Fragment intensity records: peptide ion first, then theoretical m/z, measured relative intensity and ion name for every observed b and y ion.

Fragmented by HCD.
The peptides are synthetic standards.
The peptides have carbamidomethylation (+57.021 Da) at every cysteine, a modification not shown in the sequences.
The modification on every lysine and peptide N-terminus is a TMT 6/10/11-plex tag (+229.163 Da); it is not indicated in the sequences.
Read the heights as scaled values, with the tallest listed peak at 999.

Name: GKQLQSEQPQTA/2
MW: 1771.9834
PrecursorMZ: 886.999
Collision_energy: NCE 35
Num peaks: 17
191.103 30 y2
319.161 30 y3
416.214 330 y4
544.273 10 y5
550.845 100 b6++
615.366 480 b7++
644.450 50 b2
679.396 999 b8++
727.922 90 b9++
772.508 80 b3
791.951 270 b10++
842.475 70 b11++
885.592 70 b4
1013.651 100 b5
1100.683 50 b6
1229.725 150 b7
1357.784 220 b8

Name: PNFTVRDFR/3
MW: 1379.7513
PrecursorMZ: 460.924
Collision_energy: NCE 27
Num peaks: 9
175.119 30 y1
322.187 579 y2
437.214 10 y3
441.266 50 b2
472.779 30 b6++
530.293 999 b7++
588.334 30 b3
603.827 20 b8++
689.382 20 b4

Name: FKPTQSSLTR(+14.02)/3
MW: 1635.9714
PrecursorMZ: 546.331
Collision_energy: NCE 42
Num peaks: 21
189.135 999 y1
290.182 70 y2
367.752 400 b2++
377.239 380 b1
403.266 50 y3
416.278 20 b3++
452.248 20 y8++
466.802 130 b4++
490.298 90 y4
530.831 220 b5++
574.347 270 b6++
617.863 360 b7++
630.877 190 y9++
674.405 70 b8++
705.389 100 y6
724.929 40 b9++
734.497 40 b2
806.437 80 y7
903.489 440 y8
1234.720 20 b7
1260.747 10 y9

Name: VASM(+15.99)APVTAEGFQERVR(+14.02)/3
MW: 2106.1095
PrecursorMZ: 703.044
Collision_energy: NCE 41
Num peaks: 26
189.135 999 y1
222.656 290 y3++
288.203 160 y2
329.239 589 b1
351.206 120 y5++
400.276 400 b2
424.741 70 y6++
444.304 150 y3
453.251 719 y7++
487.308 440 b3
517.773 60 y8++
553.291 210 y9++
573.347 50 y4
603.815 120 y10++
634.343 280 b4
653.349 50 y11++
701.875 350 y12++
705.380 390 b5
737.394 180 y13++
848.474 30 y6
901.501 20 b7
905.495 130 y7
1034.538 70 y8
1105.575 70 y9
1206.623 80 y10
1402.744 70 y12

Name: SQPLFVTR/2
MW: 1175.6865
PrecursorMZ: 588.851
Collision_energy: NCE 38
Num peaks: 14
175.119 909 y1
276.167 130 y2
317.202 430 b1
375.235 80 y3
445.261 999 b2
522.303 70 y4
542.314 60 b3
635.388 70 y5
655.398 659 b4
732.440 509 y6
802.466 679 b5
860.499 120 y7
901.534 190 b6
1002.582 120 b7

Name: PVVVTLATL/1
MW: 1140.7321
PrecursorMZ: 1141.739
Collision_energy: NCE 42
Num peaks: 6
327.223 60 b1
426.291 999 b2
525.360 689 b3
624.428 290 b4
725.476 140 b5
838.560 20 b6

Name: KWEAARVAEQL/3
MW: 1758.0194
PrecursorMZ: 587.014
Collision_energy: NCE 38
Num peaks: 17
132.102 372 y1
260.160 186 y2
294.218 790 b1++
387.257 279 b2++
451.779 999 b3++
487.297 465 b4++
522.816 418 b5++
600.866 163 b6++
650.401 93 b7++
685.919 163 b8++
715.410 70 y6
750.440 650 b9++
786.447 186 y7
814.470 232 b10++
857.484 534 y8
986.527 209 y9
1172.606 372 y10